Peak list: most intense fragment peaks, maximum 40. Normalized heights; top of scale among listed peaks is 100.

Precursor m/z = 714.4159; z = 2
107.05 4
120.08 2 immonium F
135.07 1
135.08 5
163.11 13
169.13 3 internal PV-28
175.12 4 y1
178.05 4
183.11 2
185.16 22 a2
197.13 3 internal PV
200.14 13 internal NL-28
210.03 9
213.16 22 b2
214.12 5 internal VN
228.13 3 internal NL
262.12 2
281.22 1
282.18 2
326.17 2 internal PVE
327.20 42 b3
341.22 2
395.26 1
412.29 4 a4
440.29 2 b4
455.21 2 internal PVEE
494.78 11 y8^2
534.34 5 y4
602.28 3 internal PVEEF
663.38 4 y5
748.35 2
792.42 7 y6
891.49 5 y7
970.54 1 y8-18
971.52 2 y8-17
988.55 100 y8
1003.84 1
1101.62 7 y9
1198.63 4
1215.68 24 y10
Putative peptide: IVNLPVEEFIVR (high, 99%)
PTMs: none; Elemental formula: C67H110N16O18; Mass error: -0.8 ppm; Matched intensity: 85%; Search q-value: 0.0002; Neutral mass: 1426.817 Da; Order taken from the database: I1-V2, F9-V11

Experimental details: The protease here was trypsin. The spectra come from Q Exactive, and fragmentation was by HCD.